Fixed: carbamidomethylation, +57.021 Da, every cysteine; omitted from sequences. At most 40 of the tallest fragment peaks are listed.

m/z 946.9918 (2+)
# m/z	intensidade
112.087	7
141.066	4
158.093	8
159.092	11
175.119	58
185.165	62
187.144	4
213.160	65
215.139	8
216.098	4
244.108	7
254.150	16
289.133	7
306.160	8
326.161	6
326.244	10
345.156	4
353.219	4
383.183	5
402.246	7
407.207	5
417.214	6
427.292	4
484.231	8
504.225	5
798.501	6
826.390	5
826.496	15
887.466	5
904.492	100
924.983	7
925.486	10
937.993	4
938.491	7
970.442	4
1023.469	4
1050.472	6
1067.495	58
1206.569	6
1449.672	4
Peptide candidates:
1. IVLTGWRPGSGFTNTMR - near certain
Modifications: none; Calculated monoisotopic mass: 1891.9727 Da; Explained intensity: 68%; Backbone bonds with an ion: 9 of 16; Protein match: Pyruvate kinase PKM (PKM, P14618); Protein positions: 510-526; Neutral mass: 1891.969 Da; Order not fixed by the main ion series: I1-V2, G5-R7, G9-S10, G11-N14
Labelled peaks:
mz,ion
175.119,y1+
306.160,y2+
407.207,y3+
826.390,y7+
970.442,y9+
1067.495,y10+
213.160,b2+
326.244,b3+
427.292,b4+
826.496,b7+
158.093,y1-NH3+
289.133,y2-NH3+
504.225,y4-NH3+
1050.472,y10-NH3+
1206.569,y11-NH3+
1449.672,y13-NH3+
185.165,a2+
798.501,a7+
937.993,parent-H2O++
187.144,int(LT-CO)
215.139,int(LT)
216.098,int(TN)
244.108,int(GW)
345.156,int(TGW)
112.087,immonium R-NH3
159.092,immonium W
938.491,parent-H2O++ iso1

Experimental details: The sample analysed here came from Homo sapiens. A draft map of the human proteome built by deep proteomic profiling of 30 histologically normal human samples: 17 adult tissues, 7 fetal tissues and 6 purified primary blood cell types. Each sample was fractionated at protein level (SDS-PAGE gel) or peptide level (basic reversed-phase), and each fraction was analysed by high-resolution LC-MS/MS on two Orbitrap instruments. Recorded for this sample: clinical group: histologically normal; time: adult; material: monocytes; extract: basic reversed-phase peptide fractionation; method: basic reversed-phase fractionation, LTQ Orbitrap Velos; fraction: 03. Fragmentation | HCD.